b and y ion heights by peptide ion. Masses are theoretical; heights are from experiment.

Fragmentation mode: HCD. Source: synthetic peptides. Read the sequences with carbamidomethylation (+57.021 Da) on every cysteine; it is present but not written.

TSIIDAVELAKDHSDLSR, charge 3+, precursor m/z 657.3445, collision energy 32
(175.119,6) = y(1)
(189.087,37) = b(2)
(262.151,3) = y(2)
(302.171,24) = b(3)
(357.680,2) = y(6)++
(375.235,21) = y(3)
(415.255,3) = b(4)
(479.241,7) = y(8)++
(490.262,4) = y(4)
(514.760,10) = y(9)++
(530.282,2) = b(5)
(571.302,18) = y(10)++
(577.294,10) = y(5)
(601.319,1) = b(6)
(635.823,26) = y(11)++
(685.357,25) = y(12)++
(714.353,29) = y(6)
(720.876,37) = y(13)++
(778.389,100) = y(14)++
(829.380,24) = y(7)
(834.931,87) = y(15)++
(891.473,26) = y(16)++
(934.989,7) = y(17)++
(957.475,17) = y(8)
(1028.512,19) = y(9)
(1141.596,9) = y(10)
(1270.639,8) = y(11)
(1369.707,2) = y(12)
(1440.744,1) = y(13)
(1555.771,1) = y(14)

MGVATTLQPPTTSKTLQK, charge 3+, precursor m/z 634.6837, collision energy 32
(147.113,13) = y(1)
(189.069,38) = b(2)
(288.138,29) = b(3)
(359.175,4) = b(4)
(388.255,1) = y(3)
(453.766,1) = y(8)++
(460.222,1) = b(5)
(489.303,4) = y(4)
(502.293,10) = y(9)++
(550.819,100) = y(10)++
(561.270,3) = b(6)
(614.848,3) = y(11)++
(617.398,1) = y(5)
(674.354,2) = b(7)
(704.430,3) = y(6)
(707.374,3) = b(14)++
(721.914,4) = y(13)++
(772.438,11) = y(14)++
(802.413,2) = b(8)
(805.478,4) = y(7)
(807.957,5) = y(15)++
(857.491,2) = y(16)++
(886.002,4) = y(17)++
(899.466,1) = b(9)
(906.525,5) = y(8)
(1003.578,19) = y(9)
(1100.631,85) = y(10)
(1228.690,2) = y(11)
(1341.774,1) = y(12)

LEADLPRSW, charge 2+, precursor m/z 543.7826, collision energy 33
(205.097,1) = y(1)
(243.134,49) = b(2)
(273.145,1) = y(4)++
(292.129,1) = y(2)
(314.171,4) = b(3)
(329.687,1) = y(5)++
(429.198,7) = b(4)
(448.230,2) = y(3)
(542.282,1) = b(5)
(545.283,58) = y(4)
(658.367,49) = y(5)
(773.394,25) = y(6)
(795.436,1) = b(7)
(844.431,100) = y(7)
(882.468,1) = b(8)
(973.474,24) = y(8)

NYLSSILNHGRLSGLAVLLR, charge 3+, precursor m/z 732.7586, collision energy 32
(175.119,14) = y(1)
(278.114,28) = b(2)
(391.198,25) = b(3)
(478.230,2) = b(4)
(577.872,4) = y(11)++
(646.401,6) = y(12)++
(684.873,1) = b(12)++
(703.423,15) = y(13)++
(759.965,24) = y(14)++
(816.507,11) = y(15)++
(860.023,27) = y(16)++
(903.539,100) = y(17)++
(905.473,2) = b(8)
(960.081,67) = y(18)++
(1042.532,1) = b(9)

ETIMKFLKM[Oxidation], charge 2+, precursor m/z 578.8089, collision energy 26
(166.053,100) = y(1)
(231.098,29) = b(2)
(294.148,34) = y(2)
(344.182,27) = b(3)
(407.222,22) = y(6)++
(407.232,22) = y(3)
(463.764,55) = y(7)++
(475.222,9) = b(4)
(496.286,8) = b(8)++
(514.288,39) = y(8)++
(554.301,34) = y(4)
(603.317,9) = b(5)
(682.396,51) = y(5)
(750.385,20) = b(6)
(813.436,68) = y(6)
(863.470,39) = b(7)
(991.565,36) = b(8)

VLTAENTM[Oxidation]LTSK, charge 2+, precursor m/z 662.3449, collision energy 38
(147.113,17) = y(1)
(213.160,100) = b(2)
(234.145,41) = y(2)
(314.207,24) = b(3)
(335.193,53) = y(3)
(448.277,43) = y(4)
(595.312,23) = y(5)
(696.360,23) = y(6)
(729.378,8) = b(7)
(810.403,32) = y(7)
(939.445,28) = y(8)
(1010.482,22) = y(9)
(1111.530,27) = y(10)

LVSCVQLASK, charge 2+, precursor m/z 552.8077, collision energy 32
(147.113,4) = y(1)
(213.160,30) = b(2)
(234.145,9) = y(2)
(300.192,3) = b(3)
(305.182,11) = y(3)
(403.215,3) = y(7)++
(418.266,14) = y(4)
(446.731,3) = y(8)++
(460.222,2) = b(4)
(496.266,1) = y(9)++
(546.325,14) = y(5)
(559.291,1) = b(5)
(645.393,21) = y(6)
(687.349,1) = b(6)
(800.433,1) = b(7)
(805.424,12) = y(7)
(871.471,1) = b(8)
(892.456,100) = y(8)
(991.524,8) = y(9)

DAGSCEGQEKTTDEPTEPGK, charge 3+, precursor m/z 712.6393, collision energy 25
(187.071,31) = b(2)
(244.093,14) = b(3)
(301.187,31) = y(3)
(331.125,12) = b(4)
(601.799,7) = y(11)++
(628.330,26) = y(6)
(754.794,6) = b(14)++
(757.373,8) = y(7)
(758.860,20) = y(14)++
(823.381,19) = y(15)++
(872.400,21) = y(8)
(903.397,43) = y(16)++
(946.913,24) = y(17)++
(973.447,7) = y(9)
(975.423,100) = y(18)++

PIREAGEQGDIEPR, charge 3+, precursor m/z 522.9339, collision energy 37
(175.119,12) = y(1)
(184.126,1) = b(3)++
(211.144,2) = b(2)
(248.648,3) = b(4)++
(257.653,1) = y(4)++
(272.172,100) = y(2)
(284.166,2) = b(5)++
(312.677,3) = b(6)++
(367.245,6) = b(3)
(377.198,12) = b(7)++
(401.214,17) = y(3)
(441.227,4) = b(8)++
(469.738,2) = b(9)++
(496.288,7) = b(4)
(514.298,43) = y(4)
(527.252,2) = b(10)++
(567.325,7) = b(5)
(624.346,30) = b(6)
(629.325,17) = y(5)
(678.829,4) = y(12)++
(686.347,45) = y(6)
(735.371,8) = y(13)++
(753.389,45) = b(7)
(814.405,8) = y(7)
(881.448,3) = b(8)
(938.469,2) = b(9)
(1000.469,1) = y(9)
(1053.496,7) = b(10)

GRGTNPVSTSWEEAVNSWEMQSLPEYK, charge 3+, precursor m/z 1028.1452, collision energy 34
(147.113,17) = y(1)
(310.176,42) = y(2)
(385.201,5) = b(8)++
(439.219,7) = y(3)
(486.242,17) = b(5)
(536.271,100) = y(4)
(649.356,11) = y(5)
(682.363,26) = b(7)
(736.388,13) = y(6)
(736.842,5) = b(14)++
(769.395,14) = b(8)
(843.398,5) = b(16)++
(864.446,8) = y(7)
(870.443,9) = b(9)
(957.475,14) = b(10)
(995.487,11) = y(8)
(1124.529,11) = y(9)
(1143.554,9) = b(11)
(1272.597,9) = b(12)
(1310.609,8) = y(10)
(1401.639,6) = b(13)
(1472.676,9) = b(14)
(1571.745,7) = b(15)